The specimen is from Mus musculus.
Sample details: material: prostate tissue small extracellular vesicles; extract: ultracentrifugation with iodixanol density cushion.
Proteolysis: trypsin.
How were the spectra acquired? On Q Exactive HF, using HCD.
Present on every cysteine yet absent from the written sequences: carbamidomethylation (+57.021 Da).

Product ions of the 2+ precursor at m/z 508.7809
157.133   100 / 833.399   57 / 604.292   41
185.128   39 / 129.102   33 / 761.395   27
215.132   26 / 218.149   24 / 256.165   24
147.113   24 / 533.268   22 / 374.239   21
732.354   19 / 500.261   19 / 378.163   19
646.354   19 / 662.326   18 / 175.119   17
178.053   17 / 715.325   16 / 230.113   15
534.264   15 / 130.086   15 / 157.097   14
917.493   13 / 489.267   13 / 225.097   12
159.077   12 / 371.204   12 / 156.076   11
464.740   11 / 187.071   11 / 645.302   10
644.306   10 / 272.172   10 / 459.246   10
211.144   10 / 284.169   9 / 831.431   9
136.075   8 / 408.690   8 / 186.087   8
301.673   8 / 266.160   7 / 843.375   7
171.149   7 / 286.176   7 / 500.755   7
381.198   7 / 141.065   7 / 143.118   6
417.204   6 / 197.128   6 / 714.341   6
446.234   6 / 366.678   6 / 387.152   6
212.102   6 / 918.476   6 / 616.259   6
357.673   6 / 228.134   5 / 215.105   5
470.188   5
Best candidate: VGVVQYSHK
Confidence: 99%
Modified residues: none | Chemical formula: C46H73N13O13 | Explained intensity: 30% | Cleavages seen: 8 of 8 | Protein: Collagen alpha-5(VI) chain (Col6a5, A6H584) | Order taken from the database: none
Explained peaks: 129.10 -> a2, 130.09 -> y1-NH3, 136.08 -> immonium Y, 147.11 -> y1, 157.10 -> b2, 256.17 -> b3, 266.16 -> y2-H2O, 284.17 -> y2, 371.20 -> y3, 381.20 -> y6^2, 459.25 -> y8^2, 500.26 -> precursor-NH3^2, 534.26 -> y4, 644.31 -> y5-H2O, 645.30 -> y5-NH3, 646.35 -> b6, 662.33 -> y5, 761.40 -> y6, 917.49 -> y8